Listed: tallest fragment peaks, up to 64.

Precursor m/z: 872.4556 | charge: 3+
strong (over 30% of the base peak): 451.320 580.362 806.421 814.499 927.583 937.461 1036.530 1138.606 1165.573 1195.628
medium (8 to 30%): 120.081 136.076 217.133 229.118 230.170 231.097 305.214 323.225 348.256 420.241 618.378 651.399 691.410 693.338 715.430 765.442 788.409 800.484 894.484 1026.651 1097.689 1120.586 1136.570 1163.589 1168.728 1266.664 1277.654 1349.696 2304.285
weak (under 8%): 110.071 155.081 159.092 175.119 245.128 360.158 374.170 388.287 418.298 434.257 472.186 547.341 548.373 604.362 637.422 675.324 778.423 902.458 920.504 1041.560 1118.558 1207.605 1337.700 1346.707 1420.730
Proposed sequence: (tmtpro)-N(deam)GESIMVELAAGPFENAEK(tmtpro) [confident]
Molecular formula: C102[13C]14H185N23[15N]4O38S
Calculated mass: 2614.3446 Da
Share of listed intensity explained: 66%
Source protein: Signal peptide peptidase-like 2A (Sppl2a, A0A0G2JYA3)
Position in protein: 368-386
Taxon: Rattus norvegicus
Precursor neutral mass: 2614.345 Da
Order not shown by the fragments: G2-S4
Peaks accounted for: 120.081: immonium F; 155.081: GP internal; 217.133: PF-CO internal; 229.118: VE internal; 245.128: PF internal; 305.214: whole tag; 360.158: MVE internal; 374.170: PFE internal; 420.241: b1; 451.320: y1; 580.362: y2; 651.399: y3; 675.324: b4-H2O; 693.338: b4; 765.442: y4; 778.423: a5; 788.409: b5-H2O; 806.421: b5; 894.484: y5; 937.461: b6; 1036.530: b7; 1041.560: y6; 1120.586: y7-H2O; 1138.606: y7; 1165.573: b8; 1195.628: y8; 1266.664: y9; 1337.700: y10; 1349.696: b10; 1420.730: b11

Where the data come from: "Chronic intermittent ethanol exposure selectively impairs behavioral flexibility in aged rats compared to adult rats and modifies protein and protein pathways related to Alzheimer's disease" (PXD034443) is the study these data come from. Organism of origin: Rattus norvegicus. Experimental condition: material: hippocampus; time: young adult (8 weeks old at start); tmt mix: ethanol gavage and water gavage rats; fraction: 18. The protease here was trypsin. The instrument in this experiment was Q Exactive HF.